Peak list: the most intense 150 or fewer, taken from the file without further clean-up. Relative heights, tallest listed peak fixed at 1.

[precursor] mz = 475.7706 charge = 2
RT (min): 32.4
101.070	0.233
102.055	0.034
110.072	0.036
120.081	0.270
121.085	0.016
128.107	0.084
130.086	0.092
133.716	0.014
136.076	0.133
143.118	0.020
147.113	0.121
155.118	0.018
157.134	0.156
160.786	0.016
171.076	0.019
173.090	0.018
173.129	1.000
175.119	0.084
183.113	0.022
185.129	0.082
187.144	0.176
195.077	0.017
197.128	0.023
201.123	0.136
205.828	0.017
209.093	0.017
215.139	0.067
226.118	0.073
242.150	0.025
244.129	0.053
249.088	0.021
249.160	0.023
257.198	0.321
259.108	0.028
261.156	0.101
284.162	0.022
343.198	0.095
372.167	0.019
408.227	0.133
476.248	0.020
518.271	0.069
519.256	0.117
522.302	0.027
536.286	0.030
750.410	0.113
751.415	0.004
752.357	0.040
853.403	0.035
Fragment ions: y1 +K (147.113); y2 +N (261.156); y3 +F (408.227); y4 +Q (536.286); y6 +TI (750.410); b2 +TV (201.123); y1-NH3 (130.086); y2-NH3 (244.129); y4-H2O (518.271); y4-NH3 (519.256); b2-H2O (183.113); b3-H2O (284.162); a2 (173.129); int(TI-CO) (187.144); int(TI-H2O) (197.128); int(TI) (215.139); int(IQ) (242.150); int(TIQ) (343.198); immonium Q (101.070); immonium F (120.081); immonium F isotope (121.085); y6 isotope (751.415)
Putative peptide: TVTIQFNK (99%)
Modifications: none
Precursor error: +3.5 ppm
Explained intensity: 68%
Precursor neutral mass: 949.527 Da

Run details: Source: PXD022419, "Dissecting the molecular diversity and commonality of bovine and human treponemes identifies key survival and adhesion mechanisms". Experimental condition: organism: Treponema pedis; material: cell pellet. The digestion used trypsin. What were the spectra measured on? Q Exactive.